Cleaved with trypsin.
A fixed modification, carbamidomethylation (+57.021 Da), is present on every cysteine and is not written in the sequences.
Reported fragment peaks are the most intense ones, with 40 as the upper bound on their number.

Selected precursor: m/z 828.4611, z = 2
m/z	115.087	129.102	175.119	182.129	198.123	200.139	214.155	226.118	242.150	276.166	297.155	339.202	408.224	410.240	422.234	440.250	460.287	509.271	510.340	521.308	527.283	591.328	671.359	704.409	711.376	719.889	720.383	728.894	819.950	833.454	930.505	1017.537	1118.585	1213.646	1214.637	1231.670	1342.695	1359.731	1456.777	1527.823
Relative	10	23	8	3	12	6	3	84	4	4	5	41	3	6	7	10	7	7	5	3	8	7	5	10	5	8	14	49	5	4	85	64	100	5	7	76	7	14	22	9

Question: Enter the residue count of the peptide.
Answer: Residues: 15.

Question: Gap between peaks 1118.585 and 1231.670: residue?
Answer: gap=113.085; residue=leucine or isoleucine (L/I); residue mass=113.084

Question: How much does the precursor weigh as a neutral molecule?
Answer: 1654.908 Da. Working: subtract the proton mass 1.00728 from the m/z, then multiply by 2.

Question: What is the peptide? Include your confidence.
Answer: KAPQLTSPELMALTR
ID confidence: high, 99%

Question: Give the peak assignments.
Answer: 175.119 (y1), 276.166 (y2), 460.287 (y4), 591.328 (y5), 704.409 (y6), 833.454 (y7), 930.505 (y8), 1017.537 (y9), 509.271 (y9^2+), 1118.585 (y10), 1231.670 (y11), 1359.731 (y12), 1456.777 (y13), 728.894 (y13^2+), 1527.823 (y14), 200.139 (b2), 1214.637 (y11-NH3), 1342.695 (y12-NH3), 671.359 (y12-H2O^2+), 719.889 (y13-H2O^2+), 720.383 (y13-NH3^2+), 182.129 (b2-H2O), 408.224 (b4-NH3), 521.308 (b5-NH3), 819.950 (p-NH3^2+), 198.123 (int. PQ-CO), 214.155 (int. QL-CO), 226.118 (int. PQ), 242.150 (int. QL), 297.155 (int. APQ), 339.202 (int. PQL), 410.240 (int. APQL), 440.250 (int. PQLT), 527.283 (int. PQLTS)

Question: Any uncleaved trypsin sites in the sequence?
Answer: The sequence shows 1: after K1.

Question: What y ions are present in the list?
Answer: y1, y2, y4, y5, y6, y7, y8, y9, y10, y11, y12, y13 and y14.

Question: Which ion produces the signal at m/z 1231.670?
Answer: The peak at m/z 1231.670 is the ion y11, which here means the last 11 residues (LTSPELMALTR), charge 1+.

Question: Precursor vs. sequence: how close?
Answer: The computed m/z is 828.4611; the error is therefore 0.0 ppm.